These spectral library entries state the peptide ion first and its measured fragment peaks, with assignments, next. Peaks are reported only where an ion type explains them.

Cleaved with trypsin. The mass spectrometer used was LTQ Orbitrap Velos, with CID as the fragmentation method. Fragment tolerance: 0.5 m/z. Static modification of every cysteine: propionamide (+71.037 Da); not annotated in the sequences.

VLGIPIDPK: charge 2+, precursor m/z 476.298
(185.10 9) "a2+"
(213.08 13) "b2+"
(244.11 12) "y2+"
(270.12 7) "b3+"
(355.23 30) "a4+"
(383.21 37) "b4+"
(426.72 2) "y8++"
(467.33 12) "p-H2O++"
(569.33 100) "y5+"
(570.41 4) "y5+ iso1"
(682.47 2) "y6+"
(708.41 17) "b7+"
(739.40 65) "y7+"
(740.45 3) "y7+ iso1"
ID confidence: firm, 99%

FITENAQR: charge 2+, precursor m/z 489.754
(175.10 2) "y1+"
(233.10 30) "a2+"
(261.07 18) "b2+"
(303.20 3) "y2+"
(359.70 6) "y6++"
(362.15 5) "b3+"
(374.15 2) "y3+"
(471.32 6) "y4-NH3+"
(480.86 79) "p-H2O++"
(605.30 1) "b5+"
(617.31 9) "y5+"
(618.32 1) "y5+ iso1"
(676.35 1) "b6+"
(718.34 100) "y6+"
(719.34 16) "y6+ iso1"
(804.42 2) "b7+"
ID confidence: firm, 99%

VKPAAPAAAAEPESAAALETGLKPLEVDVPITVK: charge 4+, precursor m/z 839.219
(489.50 7) "b11++"
(557.43 5) "y5+"
(605.58 22) "y11++"
(669.59 11) "y12++"
(726.13 9) "y13++"
(752.65 9) "b17++"
(754.77 25) "y14++"
(771.64 11) "y7+"
(777.61 4) "b9+"
(793.39 100) "y23+++"
(805.16 17) "y15++"
(869.77 26) "y16++"
(924.26 8) "b20++"
(926.21 27) "y17++"
(961.84 22) "y18++"
(977.63 25) "b11+"
(978.58 14) "b11+ iso1"
(997.09 17) "y19++"
(999.64 11) "y9+"
(1009.28 17) "b22++"
(1032.94 9) "y20++"
(1073.33 49) "b23++"
(1140.87 5) "y22++"
(1189.44 76) "y23++"
(1209.70 10) "y11+"
ID confidence: firm, 99%

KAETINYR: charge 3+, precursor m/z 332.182
(175.17 3) "y1+"
(226.63 21) "y3++"
(263.09 27) "b5-H2O++"
(272.10 53) "b5++"
(320.23 35) "y2-H2O+ or b6-H2O++"
(338.26 7) "y2+"
(430.26 34) "b4+"
(452.23 100) "y3+"
(453.28 5) "y3+ iso1"
(543.35 10) "b5+"
ID confidence: good, 95%